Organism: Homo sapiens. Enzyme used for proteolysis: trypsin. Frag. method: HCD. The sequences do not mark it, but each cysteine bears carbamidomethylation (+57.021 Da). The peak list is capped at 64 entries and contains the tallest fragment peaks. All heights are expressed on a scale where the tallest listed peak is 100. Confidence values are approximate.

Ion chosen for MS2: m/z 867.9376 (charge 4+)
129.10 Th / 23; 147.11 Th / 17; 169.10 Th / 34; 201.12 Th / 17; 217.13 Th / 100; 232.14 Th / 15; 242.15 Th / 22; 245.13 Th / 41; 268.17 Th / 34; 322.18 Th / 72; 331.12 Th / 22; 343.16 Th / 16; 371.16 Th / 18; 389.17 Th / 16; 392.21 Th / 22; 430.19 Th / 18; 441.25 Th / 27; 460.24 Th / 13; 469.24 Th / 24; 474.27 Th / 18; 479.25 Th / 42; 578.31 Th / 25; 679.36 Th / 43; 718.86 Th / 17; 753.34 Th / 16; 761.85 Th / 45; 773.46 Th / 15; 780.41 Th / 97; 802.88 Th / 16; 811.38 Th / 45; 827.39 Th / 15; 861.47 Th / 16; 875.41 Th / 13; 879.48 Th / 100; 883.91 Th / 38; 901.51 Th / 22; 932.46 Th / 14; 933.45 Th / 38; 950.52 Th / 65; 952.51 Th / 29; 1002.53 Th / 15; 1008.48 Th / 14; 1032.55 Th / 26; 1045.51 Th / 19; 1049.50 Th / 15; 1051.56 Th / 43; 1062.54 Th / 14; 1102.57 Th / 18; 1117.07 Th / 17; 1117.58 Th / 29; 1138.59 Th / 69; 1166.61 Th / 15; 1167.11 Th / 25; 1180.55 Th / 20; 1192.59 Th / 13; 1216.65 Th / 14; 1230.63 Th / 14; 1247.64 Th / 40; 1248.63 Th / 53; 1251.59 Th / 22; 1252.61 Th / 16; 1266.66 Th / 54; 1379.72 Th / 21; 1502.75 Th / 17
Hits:
1) [Gln->pyro-Glu]-QIPFPSGTPLHANSMVSENVIQSTAVTTVSSGTK	0.90
Mods: cyclisation to pyroglutamate on the N-terminus | Molecular formula: C150H242N40O52S | Theoretical neutral mass: 3467.7242 Da | Matched intensity: 52% | Organism: Homo sapiens | Order not shown by the fragments: Q1-P3, P5-V20, T24-A25, S31-T33
Peak labels: [(129.10, "y1-H2O"), (147.11, "y1"), (201.12, "int VT"), (217.13, "int PF-CO"), (242.15, "int IQ"), (245.13, "int PF"), (322.18, "b3"), (331.12, "int SEN"), (343.16, "int ENV"), (392.21, "y4"), (430.19, "int VSEN"), (441.25, "a4"), (469.24, "b4"), (479.25, "y5"), (578.31, "y6"), (679.36, "y7"), (780.41, "y8"), (861.47, "y9-H2O"), (879.48, "y9"), (1045.51, "b20++"), (1051.56, "y11"), (1138.59, "y12"), (1248.63, "y13-H2O"), (1266.66, "y13")]